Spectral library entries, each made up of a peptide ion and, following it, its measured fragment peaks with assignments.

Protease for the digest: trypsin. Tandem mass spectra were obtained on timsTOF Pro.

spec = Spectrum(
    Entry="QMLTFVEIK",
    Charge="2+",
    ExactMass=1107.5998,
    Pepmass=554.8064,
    data={214.100: 7, 215.139: (4, "internal LT"), 219.145: 4, 221.127: (12, "internal TF-CO"), 229.117: (5, "internal VE"), 232.110: (12, "a2"), 242.093: (11, "b2-H2O"), 247.143: (5, "internal FV"), 249.122: (15, "internal TF"), 260.194: (23, "y2"), 316.201: 4, 328.168: 12, 344.195: (36, "internal LTF-H2O"), 348.190: (26, "internal TFV"), 355.177: (17, "b3-H2O"), 356.162: (6, "b3-NH3"), 362.207: (9, "internal LTF"), 371.227: (43, "y3-H2O"), 373.190: (6, "b3"), 376.184: (39, "internal FVE"), 389.238: (28, "y3"), 404.181: 3, 412.198: 3, 416.255: (3, "y7-H2O^2"), 425.238: 5, 433.280: 8, 438.215: 26, 439.199: 24, 443.261: 5, 449.238: 11, 456.225: (27, "b4-H2O"), 457.209: (13, "b4-NH3"), 459.221: 12, 461.274: (11, "internal LTFV"), 473.241: 3, 474.234: (8, "b4"), 477.232: (47, "internal TFVE"), 488.305: (54, "y4"), 489.268: (4, "internal FVEI"), 531.271: 7, 545.302: 6, 545.803: (8, "precursor-H2O^2"), 557.288: 5, 558.269: 25, 562.321: 8, 572.304: 8, 575.300: 24, 585.283: 30, 586.267: 8, 590.316: 24, 603.293: (54, "b5-H2O"), 604.283: (6, "b5-NH3"), 635.374: (71, "y5"), 635.397: 4, 674.367: 12, 685.392: 3, 702.360: (47, "b6-H2O"), 718.414: (6, "y6-H2O"), 736.421: (100, "y6"), 803.412: 8, 831.405: (55, "b7-H2O"), 849.506: (44, "y7"), 980.545: (6, "y8"), 1091.589: 12}
)
Confidence in the match: 99%

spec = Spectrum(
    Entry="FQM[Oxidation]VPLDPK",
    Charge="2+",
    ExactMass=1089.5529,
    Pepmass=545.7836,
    data={219.112: 4, 226.153: (10, "y2-H2O"), 242.081: 6, 244.163: (11, "y2"), 253.109: 4, 258.088: 4, 259.108: (5, "b2-NH3"), 276.131: (19, "b2"), 295.164: 5, 296.160: 5, 302.182: 5, 326.171: (66, "internal PLD"), 331.174: 5, 341.159: 4, 341.217: 6, 342.138: 7, 357.153: 4, 359.170: (5, "b3-CH4SO"), 360.166: 6, 372.161: 5, 375.167: (6, "internal QM[Oxidation]V"), 388.128: 8, 405.163: (5, "b3-H2O"), 406.148: (10, "b3-NH3"), 413.213: 5, 423.166: (38, "b3"), 425.241: 4, 430.248: 10, 434.645: 4, 435.277: 4, 439.227: 8, 472.268: (4, "y4"), 476.279: 5, 482.258: 14, 501.208: 6, 505.185: 5, 508.278: 5, 523.242: 4, 527.306: 5, 527.353: 4, 527.367: 4, 569.329: (100, "y5"), 572.233: 5, 572.280: 7, 605.328: 5, 618.325: 9, 618.345: 4, 626.348: 5, 646.329: 5, 650.384: (12, "y6-H2O"), 668.394: (28, "y6"), 678.376: 5, 724.406: 4, 752.438: 10, 765.272: 4, 784.308: 6, 784.406: 8, 784.783: 4, 815.443: (6, "y7"), 818.458: 8, 872.495: 6, 880.483: 4, 939.472: 5, 1074.586: 4}
)
Confidence in the match: 99%